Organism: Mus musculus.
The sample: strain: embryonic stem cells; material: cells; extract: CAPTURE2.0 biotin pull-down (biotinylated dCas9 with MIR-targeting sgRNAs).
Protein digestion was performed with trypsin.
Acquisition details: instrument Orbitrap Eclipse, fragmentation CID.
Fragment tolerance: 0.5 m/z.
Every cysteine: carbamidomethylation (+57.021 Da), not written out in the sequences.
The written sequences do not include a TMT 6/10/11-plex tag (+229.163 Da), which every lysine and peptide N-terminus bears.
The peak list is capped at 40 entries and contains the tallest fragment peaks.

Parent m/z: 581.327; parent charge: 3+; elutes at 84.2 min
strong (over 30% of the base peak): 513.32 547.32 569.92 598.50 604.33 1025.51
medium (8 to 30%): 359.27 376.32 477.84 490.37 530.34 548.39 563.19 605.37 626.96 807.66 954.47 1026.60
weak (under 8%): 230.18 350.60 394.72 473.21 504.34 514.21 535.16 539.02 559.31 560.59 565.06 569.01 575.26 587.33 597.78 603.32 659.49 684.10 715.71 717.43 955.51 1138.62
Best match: WLDYFALGGNK (prob. 0.99)
Modified residues: only the fixed ones
Calculated monoisotopic mass: 1740.9605 Da
Backbone bonds with an ion: 6 of 10
Source protein: Borealin (Cdca8, Q8BHX3)
Species: Mus musculus
Order not shown by the fragments: W1-F5
Annotated peaks:
b6 2+ 513.32
b7 2+ 569.92
y4 604.33
y3 547.32
b8 2+ 598.50
b6 1025.51
b9 2+ 626.96
y2 490.37
b5 2+ 477.84
b6 13C 1026.60
y5 2+ or y1-NH3 359.27
y1 376.32
y3-NH3 530.34
b5 954.47
y4 13C 605.37
y3 13C 548.39
y6 2+ 394.72
y4-NH3 587.33
b10 2+ 684.10
y5 717.43
b5 13C 955.51
precursor-H2O 3+ 575.26
y2-NH3 473.21
b6-H2O 2+ 504.34
b7 1138.62